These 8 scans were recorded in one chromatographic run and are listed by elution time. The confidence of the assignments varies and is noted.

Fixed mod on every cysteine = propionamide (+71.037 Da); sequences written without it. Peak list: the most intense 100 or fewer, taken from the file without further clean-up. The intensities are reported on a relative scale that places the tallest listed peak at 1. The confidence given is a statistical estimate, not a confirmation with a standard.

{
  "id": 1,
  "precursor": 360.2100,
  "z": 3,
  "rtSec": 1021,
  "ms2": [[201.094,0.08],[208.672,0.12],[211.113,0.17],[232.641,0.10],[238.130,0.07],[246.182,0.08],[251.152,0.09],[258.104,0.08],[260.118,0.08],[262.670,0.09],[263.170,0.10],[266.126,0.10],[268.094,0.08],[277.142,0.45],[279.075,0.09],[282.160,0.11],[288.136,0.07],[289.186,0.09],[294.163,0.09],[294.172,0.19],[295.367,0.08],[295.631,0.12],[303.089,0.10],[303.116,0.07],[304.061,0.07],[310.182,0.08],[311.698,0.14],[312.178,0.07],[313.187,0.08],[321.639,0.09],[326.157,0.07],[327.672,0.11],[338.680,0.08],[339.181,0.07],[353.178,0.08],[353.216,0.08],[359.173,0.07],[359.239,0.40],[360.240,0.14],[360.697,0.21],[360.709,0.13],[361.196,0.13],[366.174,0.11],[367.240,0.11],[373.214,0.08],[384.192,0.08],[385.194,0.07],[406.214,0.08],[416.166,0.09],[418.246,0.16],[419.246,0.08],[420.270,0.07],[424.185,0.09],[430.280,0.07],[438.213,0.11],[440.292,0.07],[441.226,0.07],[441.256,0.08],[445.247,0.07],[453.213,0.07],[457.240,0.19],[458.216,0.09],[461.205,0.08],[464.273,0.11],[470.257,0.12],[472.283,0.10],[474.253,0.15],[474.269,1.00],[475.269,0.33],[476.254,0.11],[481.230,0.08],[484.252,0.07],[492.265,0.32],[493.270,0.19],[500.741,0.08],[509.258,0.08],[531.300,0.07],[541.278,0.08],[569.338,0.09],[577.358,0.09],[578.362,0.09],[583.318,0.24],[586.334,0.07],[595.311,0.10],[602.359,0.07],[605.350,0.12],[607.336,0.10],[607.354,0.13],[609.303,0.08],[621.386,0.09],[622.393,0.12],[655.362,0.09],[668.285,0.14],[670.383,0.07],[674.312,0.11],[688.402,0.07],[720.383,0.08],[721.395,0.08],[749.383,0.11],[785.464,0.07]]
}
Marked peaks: 474.269 (y4), 688.402 (y6), 785.464 (y7), 294.172 (b2), 492.265 (b4), 605.350 (b5), 720.383 (b6), 457.240 (y4-NH3), 569.338 (y5-H2O), 670.383 (y6-H2O), 277.142 (b2-NH3), 373.214 (b3-H2O), 474.253 (b4-H2O), 238.130 (b4-NH3 2+), 464.273 (a4), 577.358 (a5), 475.269 (y4 isotope), 493.270 (b4 isotope)
Peptide matches:
  HRPTLDALR, probability 95%
Molecular formula: C46H79N17O13 | Protein: Spectrin beta chain, non-erythrocytic 2 (SPTBN2, O15020) | Protein positions: 799-807 | Protein's organism: Homo sapiens | Cleavage: one end was not made by the enzyme

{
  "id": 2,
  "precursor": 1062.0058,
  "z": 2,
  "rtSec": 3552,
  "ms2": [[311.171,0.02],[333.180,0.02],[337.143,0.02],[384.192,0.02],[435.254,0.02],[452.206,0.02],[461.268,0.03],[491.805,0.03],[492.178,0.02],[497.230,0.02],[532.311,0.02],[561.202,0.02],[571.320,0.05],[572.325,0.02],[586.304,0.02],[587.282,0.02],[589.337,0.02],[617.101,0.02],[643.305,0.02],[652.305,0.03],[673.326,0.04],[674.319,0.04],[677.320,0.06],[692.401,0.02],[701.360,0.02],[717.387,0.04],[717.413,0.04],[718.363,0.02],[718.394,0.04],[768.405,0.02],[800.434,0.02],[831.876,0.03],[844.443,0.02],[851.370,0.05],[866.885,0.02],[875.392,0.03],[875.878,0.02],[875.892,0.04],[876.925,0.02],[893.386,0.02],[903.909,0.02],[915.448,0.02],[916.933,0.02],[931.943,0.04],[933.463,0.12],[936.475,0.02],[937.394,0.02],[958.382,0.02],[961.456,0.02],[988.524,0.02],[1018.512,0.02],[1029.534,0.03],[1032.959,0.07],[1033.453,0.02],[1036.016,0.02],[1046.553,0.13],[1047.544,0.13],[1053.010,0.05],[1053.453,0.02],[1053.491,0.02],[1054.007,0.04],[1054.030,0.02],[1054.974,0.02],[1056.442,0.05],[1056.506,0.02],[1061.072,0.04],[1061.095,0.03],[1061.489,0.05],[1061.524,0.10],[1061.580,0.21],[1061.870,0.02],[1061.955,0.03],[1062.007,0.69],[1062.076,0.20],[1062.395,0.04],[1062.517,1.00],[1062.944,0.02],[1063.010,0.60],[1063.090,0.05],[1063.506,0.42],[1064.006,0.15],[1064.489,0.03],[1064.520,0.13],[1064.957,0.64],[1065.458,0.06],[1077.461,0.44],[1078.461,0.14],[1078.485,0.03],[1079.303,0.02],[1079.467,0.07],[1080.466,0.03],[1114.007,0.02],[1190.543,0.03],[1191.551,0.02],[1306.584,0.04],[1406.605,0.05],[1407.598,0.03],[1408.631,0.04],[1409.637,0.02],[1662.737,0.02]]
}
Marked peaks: 677.320 (y6), 851.370 (y7), 1077.461 (y9), 1190.543 (y10), 1406.605 (y12), 1662.737 (y14), 831.876 (y14 2+), 875.392 (y15 2+), 931.943 (y16 2+), 461.268 (b4), 589.337 (b5), 717.387 (b6), 933.463 (b8), 1046.553 (b9), 866.885 (y15-NH3 2+), 571.320 (b5-H2O), 800.434 (b7-H2O), 915.448 (b8-H2O), 1029.534 (b9-NH3), 1053.010 (parent-H2O 2+), 1053.491 (parent-NH3 2+), 1062.007 (parent 2+), 572.325 (b5-H2O isotope), 875.892 (y15 2+ isotope), 1062.517 (parent 2+ isotope), 1063.010 (parent 2+ 2nd isotope), 1063.506 (parent 2+ 3rd isotope), 1078.461 (y9 isotope), 1079.467 (y9 2nd isotope), 1080.466 (y9 3rd isotope), 1191.551 (y10 isotope), 1407.598 (y12 isotope)
Peptide matches:
  FLLSQQTDLPECEQSSAR, probability 99%
Molecular formula: C89H143N25O33S | Protein: Ribosome quality control complex subunit TCF25 (TCF25, Q9BQ70) | Protein positions: 427-444 | Protein's organism: Homo sapiens | Cleavage: one end was not made by the enzyme

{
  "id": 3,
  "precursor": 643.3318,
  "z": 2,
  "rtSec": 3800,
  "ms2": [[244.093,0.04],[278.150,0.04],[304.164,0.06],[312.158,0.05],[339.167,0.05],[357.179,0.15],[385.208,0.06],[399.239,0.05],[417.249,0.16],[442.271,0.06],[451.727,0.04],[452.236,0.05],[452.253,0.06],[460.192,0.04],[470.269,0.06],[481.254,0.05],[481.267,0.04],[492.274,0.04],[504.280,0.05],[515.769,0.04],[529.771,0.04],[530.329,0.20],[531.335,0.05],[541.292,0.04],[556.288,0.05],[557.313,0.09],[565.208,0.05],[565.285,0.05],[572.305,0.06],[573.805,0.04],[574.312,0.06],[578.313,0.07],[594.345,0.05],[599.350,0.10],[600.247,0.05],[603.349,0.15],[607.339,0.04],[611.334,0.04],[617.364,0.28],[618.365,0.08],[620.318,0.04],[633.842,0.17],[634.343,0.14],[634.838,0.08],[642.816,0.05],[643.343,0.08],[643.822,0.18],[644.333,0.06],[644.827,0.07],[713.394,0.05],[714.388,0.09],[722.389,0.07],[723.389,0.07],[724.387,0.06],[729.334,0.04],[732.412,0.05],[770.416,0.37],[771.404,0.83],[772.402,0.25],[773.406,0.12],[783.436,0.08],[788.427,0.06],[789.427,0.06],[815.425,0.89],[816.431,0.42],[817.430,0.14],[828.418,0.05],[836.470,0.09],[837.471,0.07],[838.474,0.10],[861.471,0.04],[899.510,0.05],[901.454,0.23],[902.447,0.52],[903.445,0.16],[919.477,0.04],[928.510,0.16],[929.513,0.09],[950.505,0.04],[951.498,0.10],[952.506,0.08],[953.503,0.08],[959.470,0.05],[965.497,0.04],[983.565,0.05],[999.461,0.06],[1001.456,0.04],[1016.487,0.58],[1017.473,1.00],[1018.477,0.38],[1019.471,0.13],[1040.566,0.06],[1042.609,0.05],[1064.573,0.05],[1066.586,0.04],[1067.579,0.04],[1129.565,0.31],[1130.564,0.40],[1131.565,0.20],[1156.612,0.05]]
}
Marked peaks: -
Peptide matches: none found

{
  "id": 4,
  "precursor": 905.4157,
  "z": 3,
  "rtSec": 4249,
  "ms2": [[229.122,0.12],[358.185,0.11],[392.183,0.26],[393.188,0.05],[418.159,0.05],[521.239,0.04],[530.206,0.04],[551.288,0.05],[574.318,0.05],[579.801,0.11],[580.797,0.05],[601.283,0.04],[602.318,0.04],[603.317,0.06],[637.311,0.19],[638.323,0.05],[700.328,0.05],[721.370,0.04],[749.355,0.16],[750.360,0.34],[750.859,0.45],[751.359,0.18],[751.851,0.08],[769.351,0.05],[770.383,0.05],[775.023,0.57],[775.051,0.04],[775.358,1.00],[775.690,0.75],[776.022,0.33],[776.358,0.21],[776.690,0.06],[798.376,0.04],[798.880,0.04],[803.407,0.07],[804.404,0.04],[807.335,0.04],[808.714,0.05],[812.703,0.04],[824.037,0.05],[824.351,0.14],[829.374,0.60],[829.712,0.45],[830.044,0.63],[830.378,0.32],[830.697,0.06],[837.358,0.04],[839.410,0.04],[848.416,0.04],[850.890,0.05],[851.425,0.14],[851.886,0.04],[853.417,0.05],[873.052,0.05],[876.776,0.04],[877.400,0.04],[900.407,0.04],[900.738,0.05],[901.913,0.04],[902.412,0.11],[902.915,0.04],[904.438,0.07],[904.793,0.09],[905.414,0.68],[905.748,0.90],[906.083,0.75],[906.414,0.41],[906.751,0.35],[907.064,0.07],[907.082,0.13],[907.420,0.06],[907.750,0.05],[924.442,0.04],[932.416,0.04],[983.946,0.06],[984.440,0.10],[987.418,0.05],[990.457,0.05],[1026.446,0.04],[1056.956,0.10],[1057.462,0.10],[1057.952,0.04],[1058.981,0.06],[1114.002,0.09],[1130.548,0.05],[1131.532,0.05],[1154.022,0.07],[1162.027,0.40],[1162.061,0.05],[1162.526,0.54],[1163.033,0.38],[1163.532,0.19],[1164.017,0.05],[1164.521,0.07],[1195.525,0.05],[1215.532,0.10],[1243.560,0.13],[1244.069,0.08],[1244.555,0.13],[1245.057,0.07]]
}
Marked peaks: 851.425 (y6), 551.288 (y8 2+), 579.801 (y9 2+), 637.311 (y10 2+), 750.360 (y12 2+), 901.913 (y15 2+), 1056.956 (y17 2+), 1162.027 (y19 2+), 775.023 (y19 3+), 1243.560 (y20 2+), 829.374 (y20 3+), 229.122 (b2), 392.183 (b3), 602.318 (b5), 749.355 (b6), 1215.532 (b10), 932.416 (b16 2+), 848.416 (b7-CH4SO), 905.414 (parent 3+), 393.188 (b3 isotope), 750.859 (y12 2+ isotope), 751.359 (y12 2+ 2nd isotope), 775.358 (y19 3+ isotope), 775.690 (y19 3+ 2nd isotope), 776.022 (y19 3+ 3rd isotope), 829.712 (y20 3+ isotope), 830.044 (y20 3+ 2nd isotope), 830.378 (y20 3+ 3rd isotope), 905.748 (parent 3+ isotope), 906.083 (parent 3+ 2nd isotope), 906.414 (parent 3+ 3rd isotope), 1057.462 (y17 2+ isotope), 1162.526 (y19 2+ isotope), 1163.033 (y19 2+ 2nd isotope), 1163.532 (y19 2+ 3rd isotope), 1244.069 (y20 2+ isotope)
Peptide matches:
  VEYPIM[+15.9949]YSTDPEN[+0.9840]GHIFNCIQR, probability 98%
Molecular formula: C119H176N30O39S2 | Protein: Glutathione S-transferase 3, mitochondrial (MGST3, O14880) | Protein positions: 38-59 | Protein's organism: Homo sapiens

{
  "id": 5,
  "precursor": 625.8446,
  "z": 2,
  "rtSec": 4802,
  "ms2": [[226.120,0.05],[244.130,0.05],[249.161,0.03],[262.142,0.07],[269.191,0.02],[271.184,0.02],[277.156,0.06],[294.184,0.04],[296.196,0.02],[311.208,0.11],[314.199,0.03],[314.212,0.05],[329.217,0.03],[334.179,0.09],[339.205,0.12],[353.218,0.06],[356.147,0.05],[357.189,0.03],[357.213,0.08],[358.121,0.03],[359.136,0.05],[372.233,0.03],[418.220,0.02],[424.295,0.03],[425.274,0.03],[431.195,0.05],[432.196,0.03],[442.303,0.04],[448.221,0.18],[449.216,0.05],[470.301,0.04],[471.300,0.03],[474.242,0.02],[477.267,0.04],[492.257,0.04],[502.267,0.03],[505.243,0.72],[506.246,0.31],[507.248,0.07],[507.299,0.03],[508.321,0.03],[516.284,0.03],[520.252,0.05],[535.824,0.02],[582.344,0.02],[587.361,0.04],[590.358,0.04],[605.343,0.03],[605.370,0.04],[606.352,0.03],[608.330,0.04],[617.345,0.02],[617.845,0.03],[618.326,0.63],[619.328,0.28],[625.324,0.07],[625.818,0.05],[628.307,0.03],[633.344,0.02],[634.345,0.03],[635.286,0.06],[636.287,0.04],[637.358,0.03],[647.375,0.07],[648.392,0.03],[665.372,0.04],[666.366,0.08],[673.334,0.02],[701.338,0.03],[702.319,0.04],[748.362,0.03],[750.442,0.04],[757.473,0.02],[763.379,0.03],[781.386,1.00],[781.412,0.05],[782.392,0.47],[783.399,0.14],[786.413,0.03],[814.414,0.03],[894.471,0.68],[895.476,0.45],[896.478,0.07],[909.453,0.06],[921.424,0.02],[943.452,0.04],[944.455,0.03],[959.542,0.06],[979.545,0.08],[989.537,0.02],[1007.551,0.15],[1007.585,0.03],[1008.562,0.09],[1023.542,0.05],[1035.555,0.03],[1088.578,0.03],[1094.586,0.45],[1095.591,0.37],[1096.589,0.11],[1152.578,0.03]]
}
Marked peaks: 262.142 (y2), 448.221 (y3), 505.243 (y4), 618.326 (y5), 781.386 (y6), 894.471 (y7), 1007.551 (y8), 1094.586 (y9), 244.130 (b3), 357.213 (b4), 470.301 (b5), 989.537 (b9), 431.195 (y3-NH3), 763.379 (y6-H2O), 226.120 (b3-H2O), 339.205 (b4-H2O), 329.217 (a4), 442.303 (a5), 249.161 (internal LY-CO), 277.156 (internal LY), 334.179 (internal YIG), 359.136 (internal GWD), 520.252 (internal YIGW), 432.196 (y3-NH3 isotope), 471.300 (b5 isotope), 506.246 (y4 isotope), 507.248 (y4 2nd isotope), 619.328 (y5 isotope), 782.392 (y6 isotope), 783.399 (y6 2nd isotope), 895.476 (y7 isotope), 896.478 (y7 2nd isotope), 1008.562 (y8 isotope), 1095.591 (y9 isotope), 1096.589 (y9 2nd isotope)
Peptide matches:
  GVSLLYIGWDK, probability 99%
Molecular formula: C60H91N13O16 | Protein: Proteasome subunit alpha type-4 (PSMA4, P25789) | Protein positions: 131-141 | Protein's organism: Homo sapiens | Cleavage: one end was not made by the enzyme

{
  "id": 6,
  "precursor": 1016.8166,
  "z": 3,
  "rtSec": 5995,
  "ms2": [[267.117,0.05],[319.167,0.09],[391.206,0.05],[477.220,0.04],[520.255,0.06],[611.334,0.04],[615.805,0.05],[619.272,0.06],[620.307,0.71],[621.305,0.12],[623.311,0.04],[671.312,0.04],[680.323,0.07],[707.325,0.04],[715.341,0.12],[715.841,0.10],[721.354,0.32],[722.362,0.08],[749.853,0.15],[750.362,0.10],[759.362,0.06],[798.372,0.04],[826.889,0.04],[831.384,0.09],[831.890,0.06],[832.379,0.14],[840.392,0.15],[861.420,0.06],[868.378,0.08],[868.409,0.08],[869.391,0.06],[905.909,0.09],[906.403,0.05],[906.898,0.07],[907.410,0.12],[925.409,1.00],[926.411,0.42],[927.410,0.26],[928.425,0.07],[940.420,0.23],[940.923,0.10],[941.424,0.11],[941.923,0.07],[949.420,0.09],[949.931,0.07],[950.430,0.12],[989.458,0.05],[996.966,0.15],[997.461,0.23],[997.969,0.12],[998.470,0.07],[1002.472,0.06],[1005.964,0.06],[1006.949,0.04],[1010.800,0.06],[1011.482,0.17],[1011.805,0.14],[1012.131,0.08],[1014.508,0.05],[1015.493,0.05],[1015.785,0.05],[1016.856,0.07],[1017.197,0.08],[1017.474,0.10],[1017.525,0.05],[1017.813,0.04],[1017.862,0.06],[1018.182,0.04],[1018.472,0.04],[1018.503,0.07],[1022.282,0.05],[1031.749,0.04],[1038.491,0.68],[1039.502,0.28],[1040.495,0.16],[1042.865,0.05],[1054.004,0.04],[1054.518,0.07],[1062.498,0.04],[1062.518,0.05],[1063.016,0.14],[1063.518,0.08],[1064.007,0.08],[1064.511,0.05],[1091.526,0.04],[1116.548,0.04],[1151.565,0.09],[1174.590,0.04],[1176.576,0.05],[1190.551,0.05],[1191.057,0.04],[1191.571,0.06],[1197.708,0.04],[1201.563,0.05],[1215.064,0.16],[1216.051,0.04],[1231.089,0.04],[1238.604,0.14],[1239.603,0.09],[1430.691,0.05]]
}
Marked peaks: 319.167 (y3), 620.307 (y6), 721.354 (y7), 868.378 (y8), 925.409 (y9), 1038.491 (y10), 1151.565 (y11), 1238.604 (y12), 611.334 (b6), 1002.472 (b9), 715.341 (b13 2+), 840.392 (b15 2+), 905.909 (b16 2+), 949.420 (b17 2+), 1005.964 (b18 2+), 1062.518 (b19 2+), 1215.064 (b22 2+), 907.410 (y9-H2O), 671.312 (b12-NH3 2+), 749.853 (b14-H2O 2+), 831.384 (b15-H2O 2+), 940.420 (b17-H2O 2+), 996.966 (b18-H2O 2+), 997.461 (b18-NH3 2+), 1054.004 (b19-NH3 2+), 1010.800 (parent-H2O 3+), 621.305 (y6 isotope), 715.841 (b13 2+ isotope), 722.362 (y7 isotope), 831.890 (b15-H2O 2+ isotope), 906.403 (b16 2+ isotope), 906.898 (b16 2+ 2nd isotope), 926.411 (y9 isotope), 927.410 (y9 2nd isotope), 940.923 (b17-H2O 2+ isotope), 941.424 (b17-H2O 2+ 2nd isotope), 941.923 (b17-H2O 2+ 3rd isotope), 997.969 (b18-NH3 2+ isotope), 998.470 (b18-NH3 2+ 2nd isotope), 1039.502 (y10 isotope), 1239.603 (y12 isotope)
Peptide matches:
  GVFHGIEN[+0.9840]FINEASYMSILGM[+15.9949]TPGFGDK, probability 85%
Molecular formula: C137H202N32O43S2 | Protein: Glutamate dehydrogenase 1, mitochondrial (GLUD1, P00367) | Protein positions: 275-302 | Protein's organism: Homo sapiens

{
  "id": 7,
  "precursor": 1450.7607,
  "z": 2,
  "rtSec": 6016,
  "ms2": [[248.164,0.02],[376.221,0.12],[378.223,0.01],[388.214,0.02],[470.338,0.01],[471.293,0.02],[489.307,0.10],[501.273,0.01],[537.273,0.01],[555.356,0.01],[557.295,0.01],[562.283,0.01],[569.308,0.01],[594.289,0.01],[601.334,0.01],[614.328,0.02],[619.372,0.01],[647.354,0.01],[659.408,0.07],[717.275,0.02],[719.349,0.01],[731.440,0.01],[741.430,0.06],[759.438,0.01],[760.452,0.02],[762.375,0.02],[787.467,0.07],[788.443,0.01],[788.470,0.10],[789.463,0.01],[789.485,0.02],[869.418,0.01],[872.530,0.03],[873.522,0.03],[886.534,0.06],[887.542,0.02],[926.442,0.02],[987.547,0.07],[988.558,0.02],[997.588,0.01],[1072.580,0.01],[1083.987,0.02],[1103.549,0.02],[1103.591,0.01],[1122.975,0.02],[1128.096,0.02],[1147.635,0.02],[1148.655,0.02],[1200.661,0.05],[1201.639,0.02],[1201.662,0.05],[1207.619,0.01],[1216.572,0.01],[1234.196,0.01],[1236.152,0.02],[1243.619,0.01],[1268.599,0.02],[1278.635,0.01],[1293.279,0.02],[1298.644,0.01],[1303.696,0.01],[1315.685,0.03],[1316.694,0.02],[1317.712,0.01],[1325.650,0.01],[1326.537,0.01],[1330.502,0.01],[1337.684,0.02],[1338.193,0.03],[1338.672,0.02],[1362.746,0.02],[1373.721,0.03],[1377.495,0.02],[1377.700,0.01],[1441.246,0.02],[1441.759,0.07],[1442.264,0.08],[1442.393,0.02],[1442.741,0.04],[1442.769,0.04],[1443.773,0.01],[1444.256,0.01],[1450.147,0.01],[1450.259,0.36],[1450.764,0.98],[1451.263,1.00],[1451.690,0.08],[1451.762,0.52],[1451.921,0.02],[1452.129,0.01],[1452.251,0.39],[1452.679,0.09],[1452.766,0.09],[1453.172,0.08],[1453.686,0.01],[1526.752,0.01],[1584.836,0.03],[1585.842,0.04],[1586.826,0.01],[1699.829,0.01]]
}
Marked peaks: 248.164 (y2), 376.221 (y3), 489.307 (y4), 659.408 (y6), 787.467 (y8), 886.534 (y9), 1147.635 (y11), 1373.721 (y13), 1584.836 (y15), 759.438 (b8), 872.530 (b9), 987.547 (b10), 1200.661 (b12), 1315.685 (b13), 471.293 (y4-H2O), 741.430 (b8-H2O), 1298.644 (b13-NH3), 731.440 (a8), 1441.246 (parent-H2O 2+), 1441.759 (parent-NH3 2+), 1450.259 (parent 2+), 788.470 (y8 isotope), 887.542 (y9 isotope), 988.558 (b10 isotope), 1201.662 (b12 isotope), 1316.694 (b13 isotope), 1442.264 (parent-NH3 2+ isotope), 1442.769 (parent-NH3 2+ 2nd isotope), 1450.764 (parent 2+ isotope), 1451.263 (parent 2+ 2nd isotope), 1451.762 (parent 2+ 3rd isotope), 1585.842 (y15 isotope)
Peptide matches:
  LLGFGSALLDNVDPNPENFVGAGIIQTK at M+1, probability 50%
  LLGFGSALLDNVDPN[+0.9840]PENFVGAGIIQTK, probability 35%
The 1 Da shift has two readings: isotope or deamidation.
Protein: AP-2 complex subunit alpha-1 (AP2A1, O95782) | Protein positions: 908-935 | Protein's organism: Homo sapiens

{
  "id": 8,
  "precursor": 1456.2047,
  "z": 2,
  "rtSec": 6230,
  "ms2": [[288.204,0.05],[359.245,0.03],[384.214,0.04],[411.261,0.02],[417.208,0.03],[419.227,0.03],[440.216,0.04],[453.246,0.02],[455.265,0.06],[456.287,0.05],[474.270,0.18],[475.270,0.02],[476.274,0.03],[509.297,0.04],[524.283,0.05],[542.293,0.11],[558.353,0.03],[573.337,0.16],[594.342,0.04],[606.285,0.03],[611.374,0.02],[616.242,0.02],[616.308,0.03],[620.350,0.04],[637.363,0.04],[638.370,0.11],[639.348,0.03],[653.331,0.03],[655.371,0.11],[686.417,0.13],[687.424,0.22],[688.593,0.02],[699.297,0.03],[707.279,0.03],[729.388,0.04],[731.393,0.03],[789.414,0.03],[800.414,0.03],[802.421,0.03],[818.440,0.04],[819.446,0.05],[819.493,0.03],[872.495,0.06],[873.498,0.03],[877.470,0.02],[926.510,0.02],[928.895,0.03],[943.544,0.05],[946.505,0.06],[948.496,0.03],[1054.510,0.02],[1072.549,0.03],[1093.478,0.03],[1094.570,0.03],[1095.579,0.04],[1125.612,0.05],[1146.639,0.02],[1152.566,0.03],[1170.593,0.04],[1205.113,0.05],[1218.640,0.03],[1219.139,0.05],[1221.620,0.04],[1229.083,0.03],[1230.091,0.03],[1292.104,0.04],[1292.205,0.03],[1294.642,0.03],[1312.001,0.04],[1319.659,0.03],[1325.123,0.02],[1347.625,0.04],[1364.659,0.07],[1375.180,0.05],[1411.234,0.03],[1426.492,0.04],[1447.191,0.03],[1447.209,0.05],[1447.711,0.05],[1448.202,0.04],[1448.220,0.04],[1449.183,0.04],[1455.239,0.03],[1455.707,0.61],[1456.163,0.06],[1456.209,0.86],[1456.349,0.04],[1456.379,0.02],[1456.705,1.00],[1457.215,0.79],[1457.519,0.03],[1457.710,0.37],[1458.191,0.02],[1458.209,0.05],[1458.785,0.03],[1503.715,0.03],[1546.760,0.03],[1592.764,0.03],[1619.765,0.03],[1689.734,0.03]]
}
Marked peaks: 288.204 (y2), 359.245 (y3), 474.270 (y4), 573.337 (y5), 686.417 (y6), 872.495 (y7), 943.544 (y8), 1503.715 (y13), 455.265 (b5), 542.293 (b6), 655.371 (b7), 818.440 (b8), 946.505 (b9), 1221.620 (b11), 1592.764 (b15), 926.510 (y8-NH3), 524.283 (b6-H2O), 637.363 (b7-H2O), 800.414 (b8-H2O), 1447.191 (parent-NH3 2+), 1455.707 (parent 2+), 475.270 (y4 isotope), 638.370 (b7-H2O isotope), 687.424 (y6 isotope), 819.446 (b8 isotope), 873.498 (y7 isotope), 1456.209 (parent 2+ isotope), 1456.705 (parent 2+ 2nd isotope), 1457.215 (parent 2+ 3rd isotope)
Peptide matches:
  LAQAASLYQFQADANDMEAWLVDALR at M+1, probability 90%
  LAQAASLYQFQADAN[+0.9840]DMEAWLVDALR, probability 5%
The 1 Da shift has two readings: isotope or deamidation.
Molecular formula: C129H196N34O41S | Protein: Spectrin beta chain, non-erythrocytic 2 (SPTBN2, O15020) | Protein positions: 743-768 | Protein's organism: Homo sapiens

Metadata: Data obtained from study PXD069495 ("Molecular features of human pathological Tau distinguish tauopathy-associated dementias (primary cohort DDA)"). The sample was prepared from Homo sapiens. Experimental condition: material: cerebral cortex; clinical group: chronic traumatic encephalopathy; extract: sarkosyl-insoluble fraction. Cleaved with trypsin. Run on timsTOF Pro.